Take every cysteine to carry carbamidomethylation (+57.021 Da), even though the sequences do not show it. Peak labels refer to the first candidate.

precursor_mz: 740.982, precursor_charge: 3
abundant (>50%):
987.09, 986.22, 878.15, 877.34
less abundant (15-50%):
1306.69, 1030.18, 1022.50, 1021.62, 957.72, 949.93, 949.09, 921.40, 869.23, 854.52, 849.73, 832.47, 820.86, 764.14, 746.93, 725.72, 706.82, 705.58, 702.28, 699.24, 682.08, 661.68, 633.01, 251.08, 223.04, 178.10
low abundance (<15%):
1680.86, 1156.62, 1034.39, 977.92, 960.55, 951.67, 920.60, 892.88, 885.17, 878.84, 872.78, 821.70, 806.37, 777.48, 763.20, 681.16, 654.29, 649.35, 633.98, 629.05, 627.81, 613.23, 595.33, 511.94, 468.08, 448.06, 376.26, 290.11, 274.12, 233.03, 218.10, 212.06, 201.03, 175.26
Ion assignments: [(175.26, "y1+ +R"), (705.58, "y5+"), (920.60, "y7+ +SK"), (1021.62, "y8+ +T"), (699.24, "y11++ +NNF"), (820.86, "y13++ +NE"), (877.34, "y15++ +GG"), (957.72, "y16++ +C"), (986.22, "y17++ +G"), (251.08, "b2+ +YS"), (468.08, "b4+ +GC"), (290.11, "b3-H2O+"), (921.40, "b9-H2O+"), (223.04, "a2+"), (1022.50, "y8+ isotope")]
Suggested sequence: YSGCGGNENNFTSKQECLR (confidence 99%)
Molecular formula: C89H137N29O34S2
Calculated monoisotopic mass: 2219.9324 Da
Bond coverage: 9 of 18
Source protein: Tissue factor pathway inhibitor (TFPI, P10646)
Precursor neutral mass: 2219.924 Da
Order not fixed by the main ion series: Y1-S2, N7-E8, N9-F11, S13-K14, Q15-L18

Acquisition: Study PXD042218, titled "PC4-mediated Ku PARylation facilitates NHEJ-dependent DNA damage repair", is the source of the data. Source species: Homo sapiens. The study asks how the transcriptional cofactor PC4 promotes non-homologous end joining DNA repair and radioresistance in hepatocellular carcinoma cells. Endogenous PC4 was immunoprecipitated from Huh7 cells and its interacting proteins were identified by LC-MS/MS. Huh7 lysates immunoprecipitated with PC4 antibody; proteins reduced (DTT), alkylated (iodoacetamide), trypsin-digested, desalted on C18 ZipTips; nanoLC (EASY-nLC 1000) MS/MS on Orbitrap Fusion; Proteome Discoverer search against Swiss-Prot human. Conditions of this sample: strain: Huh7; material: cell lysate; treatment: immunoprecipitation with anti-PC4 antibody; extract: anti-PC4 immunoprecipitate. Proteolytic enzyme: trypsin. Spectra were recorded on Orbitrap Fusion using HCD fragmentation. Expect fragment mass errors of up to 0.5 m/z.